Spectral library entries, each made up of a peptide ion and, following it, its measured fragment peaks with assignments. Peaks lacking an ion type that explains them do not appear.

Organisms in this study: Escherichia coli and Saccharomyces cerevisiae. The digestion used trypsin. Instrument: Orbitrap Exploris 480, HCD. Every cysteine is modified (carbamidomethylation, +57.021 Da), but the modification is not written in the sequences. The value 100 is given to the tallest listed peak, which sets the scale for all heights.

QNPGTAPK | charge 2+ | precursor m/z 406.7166
129.103; 15 y1-H2O
130.086; 6 y1-NH3
147.112; 16 y1
225.098; 31 b2-H2O
226.081; 34 b2-NH3
226.155; 14 y2-H2O
243.109; 16 b2
244.165; 66 y2
256.131; 6 int(PGT)
276.661; 10 y6-H2O^2+
285.666; 67 y6^2+
315.202; 16 y3
327.167; 18 int(PGTA)
397.712; 35 precursor-H2O^2+
416.251; 11 y4
473.269; 24 y5
551.256; 14 b6-H2O
570.324; 100 y6
684.364; 6 y7
How sure: very strong